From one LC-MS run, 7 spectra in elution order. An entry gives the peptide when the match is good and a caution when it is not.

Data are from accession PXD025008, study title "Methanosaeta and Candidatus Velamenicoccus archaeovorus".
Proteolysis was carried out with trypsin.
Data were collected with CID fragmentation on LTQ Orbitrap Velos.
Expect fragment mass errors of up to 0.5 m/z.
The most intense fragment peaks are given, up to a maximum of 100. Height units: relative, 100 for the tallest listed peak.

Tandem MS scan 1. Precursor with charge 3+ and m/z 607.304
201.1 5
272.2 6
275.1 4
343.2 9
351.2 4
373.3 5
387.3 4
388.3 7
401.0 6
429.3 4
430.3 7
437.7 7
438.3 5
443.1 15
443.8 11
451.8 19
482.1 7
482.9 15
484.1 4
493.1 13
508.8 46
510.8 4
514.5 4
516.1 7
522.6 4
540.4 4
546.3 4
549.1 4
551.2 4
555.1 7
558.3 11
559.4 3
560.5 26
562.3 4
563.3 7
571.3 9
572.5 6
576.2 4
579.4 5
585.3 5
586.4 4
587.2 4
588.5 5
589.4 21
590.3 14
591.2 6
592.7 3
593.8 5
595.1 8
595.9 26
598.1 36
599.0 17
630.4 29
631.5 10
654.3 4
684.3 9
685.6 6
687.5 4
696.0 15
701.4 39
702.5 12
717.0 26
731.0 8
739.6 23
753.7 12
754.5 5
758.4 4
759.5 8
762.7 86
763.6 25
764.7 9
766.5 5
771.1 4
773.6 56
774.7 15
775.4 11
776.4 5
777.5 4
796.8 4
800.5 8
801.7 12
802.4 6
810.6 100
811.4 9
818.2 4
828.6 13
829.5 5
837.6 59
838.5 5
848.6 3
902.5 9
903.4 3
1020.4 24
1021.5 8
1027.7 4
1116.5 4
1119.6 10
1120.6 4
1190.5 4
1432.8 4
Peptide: SLAASGASMDEVANQIQK, 90%
Share of listed intensity explained: 48%
Peak identities: y2 +QK (275.1), y3 +I (388.3), y5 +NQ (630.4), y6 +A (701.4), y7 +V (800.5), y10^2 +MDE (588.5), y13^2 +GAS (696.0), y14^2 +S (739.6), y16^2 +AA (810.6), b2 +SL (201.1), b3 +A (272.2), b4 +A (343.2), b5 +S (430.3), b7 +GA (558.3), b11 (1020.4), b11^2 (510.8), b12 +V (1119.6), b12^2 (560.5), b13 +A (1190.5), b13^2 (595.9), b15 +NQ (1432.8), b15^2 (717.0), b16^2 +I (773.6), b17^2 +Q (837.6), y6-17 (684.3), b7-18 (540.4), b9-18 (758.4), b17-18^2 (828.6), b7 isotope (559.4), y5 isotope (631.5), y6 isotope (702.5), b11 isotope (1021.5), b12 isotope (1120.6)

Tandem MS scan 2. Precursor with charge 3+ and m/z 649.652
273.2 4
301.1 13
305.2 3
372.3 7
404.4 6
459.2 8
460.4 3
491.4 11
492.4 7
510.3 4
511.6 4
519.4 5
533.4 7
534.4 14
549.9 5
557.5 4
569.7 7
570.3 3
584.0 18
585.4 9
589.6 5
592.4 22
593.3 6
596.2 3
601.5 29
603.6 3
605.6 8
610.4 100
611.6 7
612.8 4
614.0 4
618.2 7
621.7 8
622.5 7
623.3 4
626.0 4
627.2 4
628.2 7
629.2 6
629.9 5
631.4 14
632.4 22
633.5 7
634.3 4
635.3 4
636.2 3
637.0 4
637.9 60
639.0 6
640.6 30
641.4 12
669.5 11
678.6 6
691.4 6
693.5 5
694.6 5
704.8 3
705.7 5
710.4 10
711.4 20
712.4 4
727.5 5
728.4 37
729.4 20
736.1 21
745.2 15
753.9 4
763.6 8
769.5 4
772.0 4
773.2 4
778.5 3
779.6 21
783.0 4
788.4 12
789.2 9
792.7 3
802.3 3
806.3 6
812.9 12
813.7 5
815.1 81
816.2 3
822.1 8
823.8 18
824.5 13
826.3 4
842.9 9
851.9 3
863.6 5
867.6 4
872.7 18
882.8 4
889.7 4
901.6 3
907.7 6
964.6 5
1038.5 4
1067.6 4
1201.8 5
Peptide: NWASPTAPGTGN[+0.9840]SITSVTGK, 98%
Share of listed intensity explained: 52%
Peak identities: y3 +TGK (305.2), y4 +V (404.4), y5 +S (491.4), y6 +T (592.4), y9 +N[+0.9840]SI (907.7), y10 +G (964.6), y13^2 +PGT (610.4), y16^2 +PTA (745.2), y17^2 +S (788.4), y18^2 +A (823.8), b2 +NW (301.1), b3 +A (372.3), b4 +S (459.2), b7 +PTA (728.4), b17^2 (822.1), b18^2 +T (872.7), y13-18^2 (601.5), y16-18^2 (736.1), y17-18^2 (779.6), y18-18^2 (815.1), b7-18 (710.4), b7-17 (711.4), b14-18^2 (669.5), b17-18^2 (812.9), a2 (273.2), b4 isotope (460.4), y6 isotope (593.3), b7-17 isotope (712.4), b7 isotope (729.4)

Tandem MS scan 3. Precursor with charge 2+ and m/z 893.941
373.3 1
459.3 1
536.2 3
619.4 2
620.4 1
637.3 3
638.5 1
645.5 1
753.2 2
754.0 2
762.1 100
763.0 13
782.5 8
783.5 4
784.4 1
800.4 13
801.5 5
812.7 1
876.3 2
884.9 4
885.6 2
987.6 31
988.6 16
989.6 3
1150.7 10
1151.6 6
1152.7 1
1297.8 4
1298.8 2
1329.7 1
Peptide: YTPQFYPGSTSVGINR, 90%
Share of listed intensity explained: 85%
Peak identities: y4 (459.3), y6 +SV (645.5), y10 (987.6), y11 +Y (1150.7), y12 +F (1297.8), y14^2 +PQ (762.1), b5 (637.3), b6 +Y (800.4), y14-18^2 (753.2), b5-18 (619.4), b6-18 (782.5), prec-18^2 (884.9), b5 isotope (638.5), b6 isotope (801.5), y10 isotope (988.6), y11 isotope (1151.6), y12 isotope (1298.8)

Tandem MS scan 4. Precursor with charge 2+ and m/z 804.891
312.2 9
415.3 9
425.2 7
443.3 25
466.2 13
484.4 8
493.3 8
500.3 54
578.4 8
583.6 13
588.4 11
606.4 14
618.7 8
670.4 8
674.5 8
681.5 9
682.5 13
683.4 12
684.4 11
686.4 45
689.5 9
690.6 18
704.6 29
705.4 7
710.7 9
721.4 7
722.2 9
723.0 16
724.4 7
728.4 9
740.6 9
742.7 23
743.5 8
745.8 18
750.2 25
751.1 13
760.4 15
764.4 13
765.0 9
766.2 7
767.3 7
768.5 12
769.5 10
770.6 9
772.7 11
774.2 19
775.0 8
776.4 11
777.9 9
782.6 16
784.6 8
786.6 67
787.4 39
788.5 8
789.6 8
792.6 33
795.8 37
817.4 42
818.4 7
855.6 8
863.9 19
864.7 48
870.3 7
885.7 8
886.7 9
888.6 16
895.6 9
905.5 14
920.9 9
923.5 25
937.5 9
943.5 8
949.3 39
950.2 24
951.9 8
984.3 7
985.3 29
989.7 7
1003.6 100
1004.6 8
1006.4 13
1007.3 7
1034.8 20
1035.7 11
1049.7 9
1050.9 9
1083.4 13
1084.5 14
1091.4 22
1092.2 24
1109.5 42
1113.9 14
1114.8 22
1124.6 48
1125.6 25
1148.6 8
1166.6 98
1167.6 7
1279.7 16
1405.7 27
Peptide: VTEIYN[+0.9840]AMWGPAAGK, 99%
Share of listed intensity explained: 37%
Peak identities: y6 (500.3), y7 +W (686.4), y8 +M (817.4), y9 +A (888.6), y10 +N[+0.9840] (1003.6), y11 +Y (1166.6), y12 +I (1279.7), b5 (606.4), b6 +N[+0.9840] (721.4), b7 +A (792.6), b8 +M (923.5), b9 +W (1109.5), b13 (1405.7), b3-18 (312.2), b5-18 (588.4), b8-18 (905.5), b10-18 (1148.6), a4 (415.3), a5 (578.4), b4 or y5 (443.3), prec-18^2 (795.8), y8 isotope (818.4), y10 isotope (1004.6), y11 isotope (1167.6)

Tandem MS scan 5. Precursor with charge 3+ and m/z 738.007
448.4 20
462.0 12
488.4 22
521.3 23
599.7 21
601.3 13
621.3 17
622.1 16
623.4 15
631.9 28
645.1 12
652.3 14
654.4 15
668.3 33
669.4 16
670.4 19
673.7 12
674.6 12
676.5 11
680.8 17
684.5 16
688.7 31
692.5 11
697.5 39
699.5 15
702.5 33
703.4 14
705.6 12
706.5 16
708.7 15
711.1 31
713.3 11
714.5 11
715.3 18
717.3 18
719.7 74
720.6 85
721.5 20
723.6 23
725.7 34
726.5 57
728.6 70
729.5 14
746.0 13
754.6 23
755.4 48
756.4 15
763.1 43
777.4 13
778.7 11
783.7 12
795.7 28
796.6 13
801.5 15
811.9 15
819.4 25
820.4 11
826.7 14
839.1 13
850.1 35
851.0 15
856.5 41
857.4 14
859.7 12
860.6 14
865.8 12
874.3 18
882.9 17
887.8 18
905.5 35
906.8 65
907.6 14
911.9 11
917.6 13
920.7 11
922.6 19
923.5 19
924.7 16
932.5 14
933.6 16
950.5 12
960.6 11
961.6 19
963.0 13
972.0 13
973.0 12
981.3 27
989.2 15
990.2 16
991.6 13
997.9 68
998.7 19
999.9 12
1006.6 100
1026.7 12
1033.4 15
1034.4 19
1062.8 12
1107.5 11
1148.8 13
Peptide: TVTADSIMMNNEDNDITLSK, 99%
Share of listed intensity explained: 20%
Peak identities: y4 (448.4), y6 +DI (676.5), y8 +DN (905.5), y9 +E (1034.4), y11^2 +NN (631.9), y12^2 +M (697.5), y13^2 +M (763.1), y18^2 (1006.6), b5 (488.4), b9 (950.5), b12^2 +NNE (654.4), b16^2 (882.9), b17^2 +T (933.6), b18^2 +L (990.2), b19^2 +S (1033.4), b8 or y14^2 (819.4)

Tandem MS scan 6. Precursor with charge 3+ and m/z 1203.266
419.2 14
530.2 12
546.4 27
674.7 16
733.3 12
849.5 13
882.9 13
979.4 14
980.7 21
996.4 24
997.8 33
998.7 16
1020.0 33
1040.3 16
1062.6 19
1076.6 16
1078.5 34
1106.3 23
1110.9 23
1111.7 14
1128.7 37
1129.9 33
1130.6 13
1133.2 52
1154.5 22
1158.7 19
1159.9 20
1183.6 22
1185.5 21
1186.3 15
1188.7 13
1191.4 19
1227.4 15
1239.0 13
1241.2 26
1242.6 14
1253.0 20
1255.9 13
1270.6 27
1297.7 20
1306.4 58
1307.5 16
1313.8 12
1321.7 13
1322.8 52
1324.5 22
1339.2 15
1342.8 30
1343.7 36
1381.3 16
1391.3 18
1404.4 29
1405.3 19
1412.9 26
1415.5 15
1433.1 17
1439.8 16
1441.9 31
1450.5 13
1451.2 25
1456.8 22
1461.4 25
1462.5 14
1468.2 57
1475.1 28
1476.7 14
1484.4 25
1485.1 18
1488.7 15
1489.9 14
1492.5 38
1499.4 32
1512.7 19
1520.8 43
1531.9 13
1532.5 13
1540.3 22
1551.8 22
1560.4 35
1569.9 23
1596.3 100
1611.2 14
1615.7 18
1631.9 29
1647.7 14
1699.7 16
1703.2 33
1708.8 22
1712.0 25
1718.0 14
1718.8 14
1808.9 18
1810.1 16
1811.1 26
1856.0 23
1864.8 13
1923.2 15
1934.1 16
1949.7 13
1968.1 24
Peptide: QGAAALITGNVGPN[+0.9840]AMQTLSAANIDVYQYQGAGSVR, 30%; else QGAAALITGN[+0.9840]VGPNAMQTLSAANIDVYQYQGAGSVR, 20%; else QGAAALITGNVGPNAMQ[+0.9840]TLSAANIDVYQYQGAGSVR, 10%; else QGAAALITGNVGPNAMQTLSAANIDVYQ[+0.9840]YQGAGSVR, 5%
Localization is not certain.
Peak identities for the first candidate: y6 (546.4), y7 +Q (674.7), y10 +YQY (1128.7), y12 +DV (1342.8), y14 +NI (1569.9), y28^2 (1441.9), y29^2 +T (1492.5), b21 (1968.1), b22^2 +A (1020.0), b25^2 +NID (1191.4), b29^2 (1468.2), b30^2 +Q (1531.9), b31^2 +G (1560.4), b32^2 +A (1596.3), y34-18^2 (1703.2), y16 or y34^2 (1712.0)

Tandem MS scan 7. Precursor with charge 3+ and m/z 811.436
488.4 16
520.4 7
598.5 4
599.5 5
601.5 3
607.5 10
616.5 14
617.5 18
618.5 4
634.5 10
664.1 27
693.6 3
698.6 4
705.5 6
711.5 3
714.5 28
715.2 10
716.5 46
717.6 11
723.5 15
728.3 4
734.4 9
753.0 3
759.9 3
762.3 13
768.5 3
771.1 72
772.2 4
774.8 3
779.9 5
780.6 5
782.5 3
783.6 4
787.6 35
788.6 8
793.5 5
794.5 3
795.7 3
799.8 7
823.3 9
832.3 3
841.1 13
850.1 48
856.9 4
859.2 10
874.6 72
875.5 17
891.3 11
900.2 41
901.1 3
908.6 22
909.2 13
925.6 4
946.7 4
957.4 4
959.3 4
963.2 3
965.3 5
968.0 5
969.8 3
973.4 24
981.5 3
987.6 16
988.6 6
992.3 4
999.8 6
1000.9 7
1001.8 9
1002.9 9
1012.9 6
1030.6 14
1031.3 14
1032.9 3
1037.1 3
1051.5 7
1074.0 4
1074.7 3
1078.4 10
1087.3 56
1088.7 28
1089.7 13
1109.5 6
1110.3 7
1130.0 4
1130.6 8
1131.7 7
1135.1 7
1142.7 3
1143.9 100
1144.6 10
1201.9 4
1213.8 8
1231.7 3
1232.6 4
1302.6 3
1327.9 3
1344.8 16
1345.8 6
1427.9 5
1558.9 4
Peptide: TIAFSNPN[+0.9840]GQVTITLSAVEDLIK, 75%; else TIAFSNPNGQ[+0.9840]VTITLSAVEDLIK, 15%
Localization is not certain.
Peak identities for the first candidate: y4 (488.4), y5 +E (617.5), y6 +V (716.5), y7 +A (787.6), y8 +S (874.6), y9 +L (987.6), y10 +T (1088.7), y11 +I (1201.9), y11^2 (601.5), y17^2 (900.2), b5 (520.4), b6 +N (634.5), b11 (1130.6), b12 +T (1231.7), b12^2 (616.5), b13 +I (1344.8), b14^2 +T (723.5), b15 +L (1558.9), b16^2 +S (823.3), b17^2 +A (859.2), b18^2 +V (908.6), b19^2 +E (973.4), b20^2 +D (1030.6), b21^2 +L (1087.3), b22^2 +I (1143.9), b12-18^2 (607.5), b13-18^2 (664.1), b15-18^2 (771.1), b17-18^2 (850.1), b14-18^2 or b7-17 (714.5), y5 isotope (618.5), y6 isotope (717.6), y7 isotope (788.6), y9 isotope (988.6), y10 isotope (1089.7), b13 isotope (1345.8)